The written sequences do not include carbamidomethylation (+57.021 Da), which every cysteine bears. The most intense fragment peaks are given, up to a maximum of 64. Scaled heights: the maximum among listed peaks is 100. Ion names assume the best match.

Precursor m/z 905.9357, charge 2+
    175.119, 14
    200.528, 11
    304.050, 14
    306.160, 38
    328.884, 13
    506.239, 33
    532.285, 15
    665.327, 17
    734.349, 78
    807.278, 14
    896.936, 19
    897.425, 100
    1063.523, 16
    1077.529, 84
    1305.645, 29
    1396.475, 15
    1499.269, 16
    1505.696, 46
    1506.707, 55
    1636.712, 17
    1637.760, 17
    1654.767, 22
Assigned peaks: 175.119 y1 +R; 306.160 y2 +M; 506.239 y4 +AE; 1077.529 y9; 1654.767 y14; 532.285 b4; 734.349 b6 +SD; 1305.645 b11; 1505.696 b13 +AE; 1637.760 y14-NH3; 896.936 p-H2O²⁺; 897.425 p-NH3²⁺; 1506.707 b13 13C
Best match: RFEVSDLSEIEAEMR - very high, 99%
Modifications: none; Formula: C76H123N21O28S; Error: +0.1 ppm; Intensity explained: 81%; Protein's organism: Ferrimicrobium acidiphilum; Measured neutral mass: 1809.857 Da

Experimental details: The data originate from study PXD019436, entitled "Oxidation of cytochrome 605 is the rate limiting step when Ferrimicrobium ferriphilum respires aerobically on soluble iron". The material is from Ferrimicrobium acidiphilum DSM 19497. Sample conditions: strain: DSM 19497; material: cells. Digestion of the proteins employed trypsin. Recorded with HCD fragmentation (instrument: Orbitrap Fusion).